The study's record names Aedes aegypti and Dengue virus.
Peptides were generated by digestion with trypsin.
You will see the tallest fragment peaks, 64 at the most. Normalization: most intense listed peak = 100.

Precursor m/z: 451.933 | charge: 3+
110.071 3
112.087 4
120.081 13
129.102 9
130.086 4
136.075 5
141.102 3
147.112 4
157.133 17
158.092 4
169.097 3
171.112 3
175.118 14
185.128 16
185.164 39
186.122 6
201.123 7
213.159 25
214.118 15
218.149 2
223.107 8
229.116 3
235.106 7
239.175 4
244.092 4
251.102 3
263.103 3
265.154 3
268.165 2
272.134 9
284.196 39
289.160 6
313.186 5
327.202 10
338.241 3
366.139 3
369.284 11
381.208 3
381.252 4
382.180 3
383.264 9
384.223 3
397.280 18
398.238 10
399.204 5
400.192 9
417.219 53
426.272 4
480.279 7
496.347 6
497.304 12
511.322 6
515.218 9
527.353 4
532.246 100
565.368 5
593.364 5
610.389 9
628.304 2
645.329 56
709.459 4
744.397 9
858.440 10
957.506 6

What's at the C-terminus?
R (arginine).

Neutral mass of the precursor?
By the relation M = (m/z − 1.00728) × 3, M is 1352.777 Da.

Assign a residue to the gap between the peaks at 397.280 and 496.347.
Taking the difference yields 99.067, in agreement with valine (V), residue mass 99.068.

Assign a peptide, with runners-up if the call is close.
LVAIVNVIDQNR (confidence 99%)

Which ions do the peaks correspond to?
175.118 [y1], 289.160 [y2], 417.219 [y3], 532.246 [y4], 645.329 [y5], 744.397 [y6], 858.440 [y7], 957.506 [y8], 213.159 [b2], 284.196 [b3], 397.280 [b4], 496.347 [b5], 610.389 [b6], 709.459 [b7], 158.092 [y1-NH3], 272.134 [y2-NH3], 400.192 [y3-NH3], 515.218 [y4-NH3], 628.304 [y5-NH3], 593.364 [b6-NH3], 185.164 [a2], 369.284 [a4], 157.133 [int(AI-CO)], 171.112 [int(VA)], 185.128 [int(AI)], 186.122 [int(VN-CO)], 201.123 [int(ID-CO)], 214.118 [int(VN)], 229.116 [int(ID)], 244.092 [int(DQ)], 313.186 [int(VNV)], 327.202 [int(IVN)], 383.264 [int(VAIV)], 398.238 [int(AIVN)], 426.272 [int(IVNV)], 112.087 [immonium R-NH3]

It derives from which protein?
Large ribosomal subunit protein eL14 (AaeL_AAEL011447, Q16Q18, Aedes aegypti), residues 75 to 86 (not unique: other genes encoding it, 1).

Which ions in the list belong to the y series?
y1, y2, y3, y4, y5, y6, y7 and y8.

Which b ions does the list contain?
b2, b3, b4, b5, b6 and b7.